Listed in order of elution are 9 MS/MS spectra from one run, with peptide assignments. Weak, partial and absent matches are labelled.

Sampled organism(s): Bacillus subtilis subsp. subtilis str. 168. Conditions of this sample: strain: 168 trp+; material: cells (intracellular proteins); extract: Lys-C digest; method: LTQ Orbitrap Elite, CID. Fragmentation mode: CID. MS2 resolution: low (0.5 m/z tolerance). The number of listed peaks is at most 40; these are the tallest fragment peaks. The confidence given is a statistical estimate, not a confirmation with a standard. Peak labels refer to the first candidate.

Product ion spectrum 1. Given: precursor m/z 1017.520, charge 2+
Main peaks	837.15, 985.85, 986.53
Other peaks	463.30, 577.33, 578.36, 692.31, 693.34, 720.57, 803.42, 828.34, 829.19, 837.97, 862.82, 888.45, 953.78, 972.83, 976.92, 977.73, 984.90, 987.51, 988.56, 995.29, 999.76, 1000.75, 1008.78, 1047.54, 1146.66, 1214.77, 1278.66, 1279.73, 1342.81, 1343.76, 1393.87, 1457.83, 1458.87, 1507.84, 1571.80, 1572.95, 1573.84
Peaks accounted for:
463.30	y4+
577.33	y5+
692.31	y6+
693.34	y6+ M+1
803.42	y7-NH3+
837.15	y15++
888.45	b8+
1008.78	parent-H2O++
1047.54	y9+
1146.66	y10+
1214.77	b11+
1342.81	b12+
1343.76	b12+ M+1
1457.83	b13+
1458.87	b13+ M+1
1571.80	b14+
1572.95	b14+ M+1
Rank 1: M[Oxidation]VDGIRSLVNLQN[Deamidated]NSQTK
Posterior probability: 0.70
Runners-up: M[Oxidation]VDGIRSLVNLQNN[Deamidated]SQTK (0.15)

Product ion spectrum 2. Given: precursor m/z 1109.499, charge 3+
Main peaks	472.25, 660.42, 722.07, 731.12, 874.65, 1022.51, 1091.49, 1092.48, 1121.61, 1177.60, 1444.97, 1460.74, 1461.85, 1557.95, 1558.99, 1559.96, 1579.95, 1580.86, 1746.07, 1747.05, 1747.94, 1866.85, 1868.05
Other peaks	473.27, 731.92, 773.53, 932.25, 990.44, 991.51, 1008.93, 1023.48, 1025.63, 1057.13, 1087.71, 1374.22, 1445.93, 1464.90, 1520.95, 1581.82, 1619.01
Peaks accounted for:
731.12	y11++
874.65	y14++
932.25	y15++
991.51	y7+
1022.51	b8+
1023.48	b8+ M+1
1121.61	b9+
1460.74	y11+
1461.85	y11+ M+1
1464.90	b24++
1866.85	b16+
1868.05	b16+ M+1
Rank 1: SLNRMQYEVTQNN[Deamidated]GTEPPFQNEYWDHK
Posterior probability: 0.55

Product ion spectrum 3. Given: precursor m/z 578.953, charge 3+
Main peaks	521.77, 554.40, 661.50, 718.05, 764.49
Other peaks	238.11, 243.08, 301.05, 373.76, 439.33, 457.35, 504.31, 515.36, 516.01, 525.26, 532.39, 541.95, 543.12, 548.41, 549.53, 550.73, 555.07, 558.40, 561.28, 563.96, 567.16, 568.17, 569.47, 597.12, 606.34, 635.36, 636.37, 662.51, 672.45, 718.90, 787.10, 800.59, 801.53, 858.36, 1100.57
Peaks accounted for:
301.05	b2+
439.33	y7++
504.31	y4+
516.01	y12-H2O+++ or y12-NH3+++
521.77	y12+++
525.26	b4-H2O+
532.39	y8++
543.12	b4+
597.12	y9++
635.36	y5+
636.37	y5+ M+1
661.50	y10++
672.45	b5+
718.05	y11++
764.49	y6+
858.36	b6+
1100.57	b8+
Rank 1: [Carbamidomethyl]-DKLEEWIEMSNRK
Posterior probability: 0.50
Runners-up: D[Carbamidomethyl]KLEEWIEMSNRK (0.15); DK[Carbamidomethyl]LEEWIEMSNRK (0.05)

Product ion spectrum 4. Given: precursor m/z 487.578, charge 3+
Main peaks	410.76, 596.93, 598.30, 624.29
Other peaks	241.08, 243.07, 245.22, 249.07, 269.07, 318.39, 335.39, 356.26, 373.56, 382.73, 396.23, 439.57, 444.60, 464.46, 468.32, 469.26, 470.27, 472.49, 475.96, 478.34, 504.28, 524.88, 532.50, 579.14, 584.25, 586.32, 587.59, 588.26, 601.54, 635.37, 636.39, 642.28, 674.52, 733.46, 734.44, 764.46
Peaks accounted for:
241.08	a2+
269.07	b2+
318.39	y5++
382.73	y6++
504.28	y4+
532.50	y8++
584.25	b4+
588.26	y9-NH3++ or y9-H2O++
596.93	y9++
635.37	y5+
636.39	y5+ M+1
764.46	y6+
Rank 1: [Delta:H(2)C(2)]-LEEWIEMSNRK
Posterior probability: 0.65

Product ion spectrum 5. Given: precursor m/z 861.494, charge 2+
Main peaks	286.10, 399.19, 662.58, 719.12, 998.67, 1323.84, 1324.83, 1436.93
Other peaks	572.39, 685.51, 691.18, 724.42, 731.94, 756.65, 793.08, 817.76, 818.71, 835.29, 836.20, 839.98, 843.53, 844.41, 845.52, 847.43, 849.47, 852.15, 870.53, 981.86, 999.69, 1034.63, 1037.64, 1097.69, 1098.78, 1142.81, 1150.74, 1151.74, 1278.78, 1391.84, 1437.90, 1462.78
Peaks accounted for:
286.10	b2+
399.19	b3+
572.39	y5+
662.58	y12++
685.51	y6+
719.12	y13++
724.42	b6+
756.65	y7+
870.53	y8+
998.67	y9+
999.69	y9+ M+1
1037.64	b9+
1097.69	y10+
1098.78	y10+ M+1
1150.74	b10+
1151.74	b10+ M+1
1278.78	b11+
1323.84	y12+
1324.83	y12+ M+1
1391.84	b12+
1436.93	y13+
1437.90	y13+ M+1
1462.78	b13+
Rank 1: [Carbamidomethyl]-VELPEVQNAIQIALK
Posterior probability: 0.60
Runners-up: VE[Carbamidomethyl]LPEVQNAIQIALK (0.15)

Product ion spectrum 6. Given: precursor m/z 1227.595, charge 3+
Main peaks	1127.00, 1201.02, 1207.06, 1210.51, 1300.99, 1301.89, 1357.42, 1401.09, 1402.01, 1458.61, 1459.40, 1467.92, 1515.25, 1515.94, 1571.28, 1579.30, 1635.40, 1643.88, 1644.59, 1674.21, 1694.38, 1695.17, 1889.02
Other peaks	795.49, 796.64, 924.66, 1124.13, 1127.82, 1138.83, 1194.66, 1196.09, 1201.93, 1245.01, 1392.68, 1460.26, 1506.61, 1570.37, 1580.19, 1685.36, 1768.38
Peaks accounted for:
795.49	y7+
924.66	y8+
1127.00	y20++
1194.66	b10+
1201.02	y21++
1300.99	y23++
1357.42	y24++
1401.09	y25++
1458.61	y26++
1467.92	y13+
1515.25	y27++
Rank 1: M[Oxidation]FTEQLDSIISFAEELN[Deamidated]EVNTDNVEPTTHVLK
Posterior probability: 0.40
Runners-up: M[Oxidation]FTEQLDSIISFAEELNEVNTDN[Deamidated]VEPTTHVLK (0.25); M[Oxidation]FTEQLDSIISFAEELNEVN[Deamidated]TDNVEPTTHVLK (0.15)

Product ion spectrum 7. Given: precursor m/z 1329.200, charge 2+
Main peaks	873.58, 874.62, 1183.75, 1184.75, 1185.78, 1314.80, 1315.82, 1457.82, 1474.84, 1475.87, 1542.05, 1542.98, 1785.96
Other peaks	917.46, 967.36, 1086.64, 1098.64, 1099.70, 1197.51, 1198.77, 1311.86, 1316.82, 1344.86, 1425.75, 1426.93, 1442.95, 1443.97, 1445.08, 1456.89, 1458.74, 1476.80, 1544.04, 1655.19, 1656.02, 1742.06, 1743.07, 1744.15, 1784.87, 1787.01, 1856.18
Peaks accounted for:
873.58	y9+
874.62	y9+ M+1
1086.64	y12+
1098.64	b11-H2O+
1183.75	y13+
1198.77	b12-NH3+
1314.80	y14+
1315.82	y14+ M+1
1425.75	y15-NH3+
1426.93	y15-NH3+ M+1
1442.95	y15+
1456.89	b14-H2O+
1457.82	b14-NH3+
1458.74	b14-NH3+ M+1
1474.84	b14+
1475.87	b14+ M+1
1542.05	y16+
1542.98	y16+ M+1
1655.19	y17+
1742.06	y18+
1784.87	b18+
Rank 1: ALN[Deamidated]GMDSLLSIVQMPGGVPVATTSIGK
Posterior probability: 0.40
Runners-up: ALNGMDSLLSIVQ[Deamidated]MPGGVPVATTSIGK (0.20)

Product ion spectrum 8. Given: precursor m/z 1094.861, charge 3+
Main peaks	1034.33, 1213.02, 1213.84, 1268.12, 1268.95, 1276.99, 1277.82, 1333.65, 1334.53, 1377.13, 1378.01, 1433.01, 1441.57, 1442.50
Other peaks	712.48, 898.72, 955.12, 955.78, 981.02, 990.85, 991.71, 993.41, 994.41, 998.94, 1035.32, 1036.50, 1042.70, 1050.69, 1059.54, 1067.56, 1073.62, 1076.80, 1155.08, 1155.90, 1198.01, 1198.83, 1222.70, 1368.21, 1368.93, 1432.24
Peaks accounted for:
712.48	b7-NH3+
898.72	y16++
955.12	y17++
990.85	y18++
998.94	y27+++
1034.33	y19++
1155.08	y21++
1213.02	y22++
1222.70	y11+
1276.99	y23++
1333.65	y24++
1368.21	y25-H2O++
1377.13	y25++
1432.24	y26-H2O++
1441.57	y26++
Rank 1: ATDLQSIQ[Deamidated]DEISALTDEIDGISNRTEFNGK via the M+1 peak
Posterior probability: 0.40
Runners-up: ATDLQ[Deamidated]SIQDEISALTDEIDGISNRTEFN[Deamidated]GK (0.35); ATDLQ[Deamidated]SIQDEISALTDEIDGISN[Deamidated]RTEFNGK (0.05)

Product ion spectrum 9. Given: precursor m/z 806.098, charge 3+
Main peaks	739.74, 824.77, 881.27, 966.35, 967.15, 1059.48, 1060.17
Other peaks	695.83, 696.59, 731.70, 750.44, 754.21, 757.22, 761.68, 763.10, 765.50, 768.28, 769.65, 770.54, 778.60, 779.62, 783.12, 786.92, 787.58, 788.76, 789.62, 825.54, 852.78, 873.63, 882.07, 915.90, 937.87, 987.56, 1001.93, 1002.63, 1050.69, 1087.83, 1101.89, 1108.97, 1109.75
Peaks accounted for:
739.74	y21+++
750.44	b9-H2O+
768.28	b9+
824.77	y15++
881.27	y16++
937.87	y17++
966.35	y18++
1001.93	y19++
1059.48	y20++
Rank 1: AGAVN[Deamidated]AGLLAAQ[Deamidated]ILSAFDEDLARK
Posterior probability: 0.80